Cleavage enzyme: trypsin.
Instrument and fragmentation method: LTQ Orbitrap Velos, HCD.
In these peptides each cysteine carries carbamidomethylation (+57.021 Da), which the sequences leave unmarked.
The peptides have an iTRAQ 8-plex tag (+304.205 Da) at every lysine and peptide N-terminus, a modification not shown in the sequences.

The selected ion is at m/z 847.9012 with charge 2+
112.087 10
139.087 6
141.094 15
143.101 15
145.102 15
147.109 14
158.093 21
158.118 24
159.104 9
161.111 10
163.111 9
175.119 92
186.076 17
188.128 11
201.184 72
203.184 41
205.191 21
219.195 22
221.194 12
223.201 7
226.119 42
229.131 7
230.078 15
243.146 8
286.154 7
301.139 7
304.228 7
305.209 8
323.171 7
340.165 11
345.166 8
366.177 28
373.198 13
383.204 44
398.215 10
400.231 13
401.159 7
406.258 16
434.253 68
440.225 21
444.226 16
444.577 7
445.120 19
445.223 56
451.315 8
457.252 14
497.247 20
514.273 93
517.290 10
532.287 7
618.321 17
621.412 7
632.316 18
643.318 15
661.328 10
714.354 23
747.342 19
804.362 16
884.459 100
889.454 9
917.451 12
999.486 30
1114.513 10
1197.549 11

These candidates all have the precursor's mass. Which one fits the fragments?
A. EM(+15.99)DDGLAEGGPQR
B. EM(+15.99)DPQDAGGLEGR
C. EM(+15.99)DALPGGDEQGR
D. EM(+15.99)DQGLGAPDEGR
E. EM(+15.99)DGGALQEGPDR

A
b and y ions that find a matching peak: 10 for A, 4 for B, 4 for C, 4 for D and 5 for E.

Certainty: 0.99
Peak identities: y1 (175.119); y3 (400.231); y4 (457.252); y5 (514.273); y6 (643.318); y7 (714.354); y9 (884.459); y10 (999.486); y11 (1114.513); b1 (434.253); y1-NH3 (158.093); y2-NH3 (286.154); y3-NH3 (383.204); y4-NH3 (440.225); y5-NH3 (497.247); y12-CH4SO (1197.549); b2-CH4SO (517.290); b3-CH4SO (632.316); b4-CH4SO (747.342); b5-CH4SO (804.362); b6-CH4SO (917.451); a1 (406.258); int. PQ (226.119); int. GGPQ (340.165); imm(R-NH3) (112.087); cleaved tag (305.209)